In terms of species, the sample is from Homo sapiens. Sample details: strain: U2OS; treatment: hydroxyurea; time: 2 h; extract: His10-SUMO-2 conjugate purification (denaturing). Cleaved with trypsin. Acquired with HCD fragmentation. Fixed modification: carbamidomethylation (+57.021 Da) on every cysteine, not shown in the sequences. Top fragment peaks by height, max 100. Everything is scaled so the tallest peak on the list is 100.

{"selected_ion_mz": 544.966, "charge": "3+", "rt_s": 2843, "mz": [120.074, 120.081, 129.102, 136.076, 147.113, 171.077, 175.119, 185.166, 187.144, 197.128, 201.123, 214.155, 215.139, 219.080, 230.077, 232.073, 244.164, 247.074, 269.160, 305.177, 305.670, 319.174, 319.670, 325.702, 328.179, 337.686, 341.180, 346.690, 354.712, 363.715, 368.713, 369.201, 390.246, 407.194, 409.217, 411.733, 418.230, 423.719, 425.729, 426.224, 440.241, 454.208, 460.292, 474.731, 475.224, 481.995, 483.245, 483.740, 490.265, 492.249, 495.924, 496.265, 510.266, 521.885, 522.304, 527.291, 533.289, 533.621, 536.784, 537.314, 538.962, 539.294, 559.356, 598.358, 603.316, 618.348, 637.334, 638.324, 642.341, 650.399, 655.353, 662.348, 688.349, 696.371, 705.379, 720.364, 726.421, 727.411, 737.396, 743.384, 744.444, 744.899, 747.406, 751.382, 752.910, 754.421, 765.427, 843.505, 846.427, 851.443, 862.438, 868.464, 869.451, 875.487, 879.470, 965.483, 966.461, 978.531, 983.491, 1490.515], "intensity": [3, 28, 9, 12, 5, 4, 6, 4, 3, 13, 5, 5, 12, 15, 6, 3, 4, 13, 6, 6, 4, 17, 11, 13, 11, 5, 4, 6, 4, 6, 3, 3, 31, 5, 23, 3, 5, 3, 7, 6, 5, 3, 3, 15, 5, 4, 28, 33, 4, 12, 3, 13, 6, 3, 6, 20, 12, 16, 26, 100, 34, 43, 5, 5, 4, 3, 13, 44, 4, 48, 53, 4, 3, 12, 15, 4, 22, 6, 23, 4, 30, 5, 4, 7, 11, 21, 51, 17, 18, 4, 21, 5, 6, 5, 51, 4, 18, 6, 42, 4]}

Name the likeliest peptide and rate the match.
QLREQVNDLFSRK
Match probability: 99%

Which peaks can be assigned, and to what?
147.113 y1
390.246 y3
537.314 y4
269.160 y4(2+)
650.399 y5
325.702 y5(2+)
765.427 y6
879.470 y7
440.241 y7(2+)
978.531 y8
696.371 y11(2+)
752.910 y12(2+)
527.291 b4
655.353 b5
328.179 b5(2+)
754.421 b6
868.464 b7
983.491 b8
492.249 b8(2+)
129.102 y1-H2O
862.438 y7-NH3
510.266 b4-NH3
638.324 b5-NH3
319.174 b5-H2O(2+)
319.670 b5-NH3(2+)
737.396 b6-NH3
368.713 b6-H2O(2+)
369.201 b6-NH3(2+)
851.443 b7-NH3
425.729 b7-H2O(2+)
426.224 b7-NH3(2+)
965.483 b8-H2O
966.461 b8-NH3
483.245 b8-H2O(2+)
483.740 b8-NH3(2+)
214.155 a2
726.421 a6
538.962 precursor-H2O(3+)
539.294 precursor-NH3(3+)
230.077 internal-ND
120.081 Imm-F

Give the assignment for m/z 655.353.
m/z 655.353, ion b5, the first 5 residues (QLREQ), charge 1+.